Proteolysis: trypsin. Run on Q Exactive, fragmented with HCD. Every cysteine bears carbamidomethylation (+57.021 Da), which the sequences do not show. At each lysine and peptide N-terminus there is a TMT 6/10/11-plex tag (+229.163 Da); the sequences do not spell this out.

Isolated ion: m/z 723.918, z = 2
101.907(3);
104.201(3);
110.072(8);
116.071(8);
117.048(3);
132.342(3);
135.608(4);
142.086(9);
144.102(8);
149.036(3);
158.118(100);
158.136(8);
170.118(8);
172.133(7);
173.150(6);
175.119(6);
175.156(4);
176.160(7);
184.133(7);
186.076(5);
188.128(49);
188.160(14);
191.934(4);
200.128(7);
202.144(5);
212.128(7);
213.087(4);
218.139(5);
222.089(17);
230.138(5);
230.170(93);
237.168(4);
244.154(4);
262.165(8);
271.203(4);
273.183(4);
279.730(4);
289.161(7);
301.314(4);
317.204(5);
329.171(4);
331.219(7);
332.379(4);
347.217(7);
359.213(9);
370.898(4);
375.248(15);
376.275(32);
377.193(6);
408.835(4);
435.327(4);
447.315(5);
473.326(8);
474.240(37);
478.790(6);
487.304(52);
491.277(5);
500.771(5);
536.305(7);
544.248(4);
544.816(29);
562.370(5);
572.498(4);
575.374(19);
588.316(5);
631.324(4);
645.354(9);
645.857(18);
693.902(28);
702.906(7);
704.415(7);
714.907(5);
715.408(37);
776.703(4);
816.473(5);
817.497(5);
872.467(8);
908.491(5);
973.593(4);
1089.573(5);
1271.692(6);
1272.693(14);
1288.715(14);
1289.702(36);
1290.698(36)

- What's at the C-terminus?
  K = lysine.

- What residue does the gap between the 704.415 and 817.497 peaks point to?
  Measured gap 113.082 versus residue mass 113.084: a match to leucine or isoleucine (L/I).

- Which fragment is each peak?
  y1+ +K 376.275, y2+ +A 447.315, y3+ +Q 575.374, y4+ +E 704.415, y5+ +L 817.497, y6+ +R 973.593, y6++ 487.304, y7++ +D 544.816, b1+ +E 359.213, b2+ +D 474.240, b5+ +RLE 872.467, b6++ +Q 500.771, y6-NH3++ 478.790, y7-NH3++ 536.305, a1+ 331.219, prec-H2O++ 714.907, prec-NH3++ 715.408, cleaved tag 230.170

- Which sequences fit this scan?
  EDRLEQAK
Conf.: 99%
Close rivals: -

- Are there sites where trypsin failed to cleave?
  1: after R3.